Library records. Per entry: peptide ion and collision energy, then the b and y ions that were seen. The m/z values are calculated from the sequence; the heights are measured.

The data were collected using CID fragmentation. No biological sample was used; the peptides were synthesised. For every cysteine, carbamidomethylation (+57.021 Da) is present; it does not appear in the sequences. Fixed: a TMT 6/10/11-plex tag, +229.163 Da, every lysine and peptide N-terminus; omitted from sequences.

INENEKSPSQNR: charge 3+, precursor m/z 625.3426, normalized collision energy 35
289.1619 | 3 (y2)
343.2543 | 11 (b1)
344.6723 | 2 (y6²⁺)
417.2205 | 3 (y3)
457.2972 | 9 (b2)
504.2525 | 4 (y4)
523.3012 | 62 (y7²⁺)
586.3398 | 29 (b3)
587.8225 | 17 (y8²⁺)
593.8452 | 55 (b6²⁺)
601.3052 | 28 (y5)
637.3613 | 40 (b7²⁺)
644.8440 | 33 (y9²⁺)
685.8876 | 2 (b8²⁺)
688.3373 | 19 (y6)
700.3827 | 12 (b4)
709.3653 | 10 (y10²⁺)
729.4036 | 18 (b9²⁺)
766.3867 | 51 (y11²⁺)
793.4329 | 26 (b10²⁺)
829.4253 | 26 (b5)
850.4544 | 100 (b11²⁺)

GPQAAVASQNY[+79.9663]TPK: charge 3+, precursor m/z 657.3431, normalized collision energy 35
287.1917 | 5 (b1)
287.6917 | 2 (y3²⁺)
376.2757 | 14 (y1)
384.2444 | 1 (b2)
466.2280 | 32 (y5²⁺)
473.3285 | 100 (y2)
512.3030 | 5 (b3)
530.2573 | 20 (y6²⁺)
573.7733 | 33 (y7²⁺)
574.3762 | 96 (y3)
583.3401 | 19 (b4)
609.2919 | 35 (y8²⁺)
654.3773 | 1 (b5)
694.3447 | 1 (y10²⁺)
729.8632 | 1 (y11²⁺)
753.4457 | 43 (b6)
817.4058 | 29 (y4)
824.4828 | 46 (b7)
842.4189 | 3 (y13²⁺)
911.5148 | 14 (b8)
931.4488 | 26 (y5)
1039.5734 | 15 (b9)
1059.5073 | 1 (y6)
1146.5394 | 3 (y7)
1217.5765 | 2 (y8)

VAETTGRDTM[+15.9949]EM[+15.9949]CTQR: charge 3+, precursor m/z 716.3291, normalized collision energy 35
529.3184 | 50 (b3)
530.2852 | 100 (b8²⁺)
680.2761 | 100 (y10²⁺)
809.8345 | 50 (y13²⁺)

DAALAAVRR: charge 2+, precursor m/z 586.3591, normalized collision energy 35
175.1190 | 21 (y1)
286.6850 | 1 (y5²⁺)
331.2201 | 2 (y2)
343.2270 | 6 (y6²⁺)
345.1971 | 30 (b1)
414.2641 | 49 (y8²⁺)
416.2343 | 5 (b2)
430.2885 | 3 (y3)
487.2714 | 9 (b3)
499.3032 | 28 (b8²⁺)
501.3256 | 4 (y4)
600.3555 | 6 (b4)
671.3926 | 11 (b5)
685.4468 | 5 (y6)
742.4297 | 10 (b6)
756.4839 | 3 (y7)
827.5210 | 28 (y8)
841.4981 | 14 (b7)
997.5992 | 100 (b8)

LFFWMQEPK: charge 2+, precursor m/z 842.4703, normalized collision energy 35
343.2543 | 17 (b1)
376.2757 | 10 (y1)
473.3285 | 100 (y2)
490.3227 | 26 (b2)
602.3711 | 13 (y3)
637.3911 | 36 (b3)
730.4297 | 17 (y4)
823.4704 | 29 (b4)
861.4702 | 26 (y5)
954.5109 | 23 (b5)
1047.5494 | 35 (y6)
1082.5695 | 24 (b6)
1194.6179 | 23 (y7)
1211.6121 | 78 (b7)
1308.6648 | 2 (b8)
1341.6863 | 27 (y8)

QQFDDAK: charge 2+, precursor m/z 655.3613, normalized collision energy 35
358.2288 | 11 (b1)
376.2757 | 20 (y1)
412.7212 | 2 (y5²⁺)
447.3128 | 100 (y2)
486.2874 | 11 (b2)
562.3398 | 31 (y3)
633.3558 | 36 (b3)
677.3668 | 9 (y4)
748.3827 | 38 (b4)
824.4351 | 13 (y5)
863.4097 | 82 (b5)
934.4468 | 14 (b6)
952.4937 | 14 (y6)

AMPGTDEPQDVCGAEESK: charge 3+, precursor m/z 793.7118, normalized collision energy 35
301.2073 | 11 (b1)
376.2757 | 62 (y1)
425.2294 | 2 (y6²⁺)
432.2478 | 66 (b2)
463.3078 | 74 (y2)
505.2447 | 25 (y7²⁺)
529.3006 | 2 (b3)
554.7789 | 36 (y8²⁺)
586.3220 | 6 (b4)
592.3503 | 67 (y3)
612.2924 | 7 (y9²⁺)
676.3217 | 9 (y10²⁺)
687.3697 | 38 (b5)
721.3929 | 58 (y4)
724.8481 | 73 (y11²⁺)
802.3967 | 14 (b6)
846.8829 | 2 (y13²⁺)
849.4515 | 43 (y6)
897.4067 | 2 (y14²⁺)
931.4393 | 100 (b7)
974.4438 | 14 (y16²⁺)
1009.4822 | 59 (y7)
1028.4921 | 2 (b8)
1039.9640 | 3 (y17²⁺)
1108.5505 | 3 (y8)
1156.5505 | 10 (b9)
1223.5775 | 3 (y9)
1271.5775 | 9 (b10)
1370.6460 | 48 (b11)
1530.6766 | 6 (b12)
1658.7352 | 3 (b14)

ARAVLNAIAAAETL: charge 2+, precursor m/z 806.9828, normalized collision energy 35
301.2073 | 1 (b1)
457.3084 | 2 (b2)
463.2927 | 7 (b7²⁺)
519.8347 | 10 (b8²⁺)
528.3455 | 3 (b3)
555.3533 | 32 (b9²⁺)
575.3035 | 2 (y6)
590.8718 | 60 (b10²⁺)
626.3904 | 44 (b11²⁺)
627.4139 | 4 (b4)
656.8828 | 4 (y13²⁺)
688.3876 | 2 (y7)
690.9117 | 100 (b12²⁺)
740.4980 | 8 (b5)
741.4355 | 57 (b13²⁺)
759.4247 | 3 (y8)
854.5410 | 3 (b6)
925.5781 | 6 (b7)
1038.6621 | 17 (b8)
1109.6992 | 15 (b9)
1180.7363 | 10 (b10)
1251.7734 | 8 (b11)
1312.7583 | 1 (y13)
1380.8160 | 5 (b12)